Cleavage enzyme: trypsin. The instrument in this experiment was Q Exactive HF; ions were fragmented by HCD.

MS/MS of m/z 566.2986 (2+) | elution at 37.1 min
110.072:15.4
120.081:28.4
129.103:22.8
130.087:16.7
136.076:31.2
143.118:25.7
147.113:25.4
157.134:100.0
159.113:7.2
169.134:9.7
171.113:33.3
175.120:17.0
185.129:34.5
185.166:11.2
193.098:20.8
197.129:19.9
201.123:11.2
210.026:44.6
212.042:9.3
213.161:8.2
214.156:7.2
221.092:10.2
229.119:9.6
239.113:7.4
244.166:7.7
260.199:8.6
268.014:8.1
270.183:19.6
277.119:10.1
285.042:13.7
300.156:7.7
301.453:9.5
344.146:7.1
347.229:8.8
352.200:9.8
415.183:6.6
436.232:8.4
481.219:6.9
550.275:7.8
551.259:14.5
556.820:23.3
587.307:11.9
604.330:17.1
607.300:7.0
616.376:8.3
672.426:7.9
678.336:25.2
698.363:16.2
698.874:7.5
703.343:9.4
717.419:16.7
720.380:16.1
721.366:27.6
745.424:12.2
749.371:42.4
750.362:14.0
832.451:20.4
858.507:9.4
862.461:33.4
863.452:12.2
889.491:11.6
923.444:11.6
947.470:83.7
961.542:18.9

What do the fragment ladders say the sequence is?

Neutral precursor mass: 1130.583 Da, from m/z 566.2986 at charge 2+.

y ladder, read from the C-terminal end, beginning with water plus a proton (19.018):
y1 147.113: +128.095 = K
y2 260.199: +113.086 = L/I
y3 347.229: +87.030 = S
y5 604.330: +257.101 = a mass that would fit A + W, or C(+57.02) + P, or E + Q
y6 717.419: +113.089 = L/I
y7 832.451: +115.032 = D
y8 947.470: +115.019 = D
How far from the last y ion to MH+? 184.12 = a mass that would fit A + L/I

Starting from a proton (1.007), the b series reads from the N-terminus:
b2 185.129: +184.122 = a mass that would fit A + L/I
b3 300.156: +115.027 = D
b4 415.183: +115.027 = D

Partial sequence: <184.122>DDL<257.101>SLK. I and L are not distinguished.

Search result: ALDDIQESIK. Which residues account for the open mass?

The gap of 184.122 is AL, calculated 184.121.
The gap of 257.101 is QE, calculated 257.101.
Total: 1130.582 Da calculated, 1130.583 Da from the precursor.

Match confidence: 0.99
Assigned peaks: 147.113: y1, 260.199: y2, 347.229: y3, 604.330: y5, 717.419: y6, 832.451: y7, 947.470: y8, 185.129: b2, 300.156: b3, 415.183: b4, 129.103: y1-H2O, 130.087: y1-NH3, 587.307: y5-NH3, 157.134: a2, 344.146: int. LDD